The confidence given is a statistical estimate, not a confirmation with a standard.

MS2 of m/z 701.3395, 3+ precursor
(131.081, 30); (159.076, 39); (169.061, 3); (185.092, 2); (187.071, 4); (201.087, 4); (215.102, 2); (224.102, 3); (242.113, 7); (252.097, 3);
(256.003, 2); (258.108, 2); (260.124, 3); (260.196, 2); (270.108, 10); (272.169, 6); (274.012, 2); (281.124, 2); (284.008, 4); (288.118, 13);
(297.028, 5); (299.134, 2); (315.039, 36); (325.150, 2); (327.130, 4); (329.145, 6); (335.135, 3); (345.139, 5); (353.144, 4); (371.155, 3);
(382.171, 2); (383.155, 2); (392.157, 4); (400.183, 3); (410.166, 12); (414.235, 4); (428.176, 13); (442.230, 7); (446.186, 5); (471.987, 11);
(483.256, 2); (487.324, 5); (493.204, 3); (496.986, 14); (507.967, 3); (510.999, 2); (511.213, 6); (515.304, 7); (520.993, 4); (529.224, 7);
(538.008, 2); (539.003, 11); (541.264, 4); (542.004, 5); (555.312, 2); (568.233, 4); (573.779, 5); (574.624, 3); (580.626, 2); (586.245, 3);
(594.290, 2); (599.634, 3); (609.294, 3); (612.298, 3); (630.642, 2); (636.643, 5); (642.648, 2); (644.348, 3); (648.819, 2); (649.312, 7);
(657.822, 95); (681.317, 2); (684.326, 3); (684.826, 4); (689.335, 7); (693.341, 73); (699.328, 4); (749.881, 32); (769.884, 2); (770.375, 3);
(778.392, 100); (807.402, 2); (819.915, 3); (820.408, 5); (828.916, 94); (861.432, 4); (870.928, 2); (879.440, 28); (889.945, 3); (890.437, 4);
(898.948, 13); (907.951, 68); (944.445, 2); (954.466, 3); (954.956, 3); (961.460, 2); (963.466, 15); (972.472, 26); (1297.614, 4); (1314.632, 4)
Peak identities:
- y2 +PR, 272.169
- y4 +SR, 515.304
- y5 +E, 644.348
- y8 +TSE, 961.460
- y10 2+ +GQ, 573.779
- y11 2+ +A, 609.294
- y12 +P, 1314.632
- y12 2+, 657.822
- y13 2+ +A, 693.341
- y14 2+ +L, 749.881
- y15 2+ +G, 778.392
- y16 2+ +T, 828.916
- y17 2+ +T, 879.440
- y18 2+ +G, 907.951
- y19 2+ +E, 972.472
- b2 +SA, 159.076
- b3 +E, 288.118
- b4 +G, 345.139
- b5 +T, 446.186
- y8-NH3, 944.445
- y12-NH3, 1297.614
- y12-H2O 2+, 648.819
- y12-NH3 2+, 649.312
- y13-NH3 2+, 684.826
- y15-NH3 2+, 769.884
- y16-H2O 2+, 819.915
- y16-NH3 2+, 820.408
- y17-NH3 2+, 870.928
- y18-H2O 2+, 898.948
- y19-H2O 2+, 963.466
- b3-H2O, 270.108
- b4-H2O, 327.130
- b5-H2O, 428.176
- b6-H2O, 529.224
- b7-H2O, 586.245
- b8-H2O, 699.328
- a2, 131.081
- a3, 260.124
- int(EG-H2O), 169.061
- int(EG), 187.071
- int(AE), 201.087
- int(AEG), 258.108
Interpretation: SAEGTTGLAPAGQTSEESRPR - 99%
PTMs: none | Calculated monoisotopic mass: 2101.0036 Da | Matched intensity: 75% | Cleavages seen: 14 of 20

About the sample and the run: Sample from Homo sapiens. Fragmentation technique: HCD.